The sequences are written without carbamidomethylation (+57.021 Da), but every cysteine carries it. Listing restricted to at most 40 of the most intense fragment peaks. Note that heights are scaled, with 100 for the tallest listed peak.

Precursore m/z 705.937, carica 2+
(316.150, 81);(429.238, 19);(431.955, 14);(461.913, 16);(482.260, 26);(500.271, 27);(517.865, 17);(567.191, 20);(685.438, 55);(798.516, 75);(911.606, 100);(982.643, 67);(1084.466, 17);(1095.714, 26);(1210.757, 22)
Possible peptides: {"SLDLALLNALVLR": "99%"}
Mods: none | Elemental formula: C64H115N17O18 | Calculated mass: 1409.8606 Da | Explained intensity: 86% | Cleavages seen: 6 of 12 | Order not shown by the fragments: S1-L2, N8-R13
Matched peaks: b3 (316.150); b4 (429.238); b5-18 (482.260); b5 (500.271); y6 (685.438); y7 (798.516); y8 (911.606); y9 (982.643); y10 (1095.714); y11 (1210.757)

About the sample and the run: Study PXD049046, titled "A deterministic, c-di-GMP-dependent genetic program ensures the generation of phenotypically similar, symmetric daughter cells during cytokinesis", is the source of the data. Origin (species): Myxococcus xanthus. Sample details: material: cells; treatment: biotin 100 µM and cephalexin 35 µg/ml; time: 4 h; medium: 1% CTT liquid medium; extract: streptavidin enrichment of biotinylated proteins, on-bead tryptic digest. Digestion enzyme: trypsin. Spectra were recorded on Orbitrap Exploris 480 using HCD fragmentation.